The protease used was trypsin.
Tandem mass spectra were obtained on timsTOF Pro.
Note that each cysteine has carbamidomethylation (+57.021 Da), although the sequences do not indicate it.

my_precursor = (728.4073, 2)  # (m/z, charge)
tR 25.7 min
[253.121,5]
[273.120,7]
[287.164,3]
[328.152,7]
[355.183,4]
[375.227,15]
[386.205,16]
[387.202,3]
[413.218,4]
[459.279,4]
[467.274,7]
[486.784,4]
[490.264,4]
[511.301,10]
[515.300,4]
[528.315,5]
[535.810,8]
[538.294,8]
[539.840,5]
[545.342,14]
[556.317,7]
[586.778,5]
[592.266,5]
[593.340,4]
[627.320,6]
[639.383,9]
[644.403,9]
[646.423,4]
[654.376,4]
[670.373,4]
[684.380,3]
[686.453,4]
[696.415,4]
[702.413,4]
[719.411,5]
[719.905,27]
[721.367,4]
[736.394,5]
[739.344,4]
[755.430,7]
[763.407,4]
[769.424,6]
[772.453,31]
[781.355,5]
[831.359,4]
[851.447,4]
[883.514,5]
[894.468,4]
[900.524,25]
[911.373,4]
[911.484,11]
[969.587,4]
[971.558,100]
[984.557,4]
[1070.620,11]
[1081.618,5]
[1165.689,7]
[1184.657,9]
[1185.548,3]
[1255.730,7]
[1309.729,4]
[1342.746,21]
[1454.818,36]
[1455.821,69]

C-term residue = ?
Lysine, K.

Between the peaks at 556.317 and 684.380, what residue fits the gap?
Taking the difference yields 128.063, in agreement with glutamine (Q), residue mass 128.059.

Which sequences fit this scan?
#1 ISANVAQQVAVEVK (confidence 0.90)

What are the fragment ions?
y9 at 971.558, precursor at 1455.821, y7 at 772.453, precursor-NH3^2+ at 719.905, y8 at 900.524, y13 at 1342.746, b4 at 386.205, y3 at 375.227, y5 at 545.342, y10 at 1070.620, b9 at 911.484, y6 at 644.403, y11 at 1184.657, b6-H2O at 538.294, y10^2+ at 535.810, int. SAN at 273.120, y7-NH3 at 755.430, y12 at 1255.730, b5-H2O at 467.274, b6 at 556.317, y5-NH3 at 528.315, precursor-H2O^2+ at 719.411, b11 at 1081.618, b13 at 1309.729, b9-NH3 at 894.468, int. NVAQ at 413.218, b7 at 684.380

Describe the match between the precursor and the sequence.
The computed m/z is 728.4119; the error is therefore -6.3 ppm.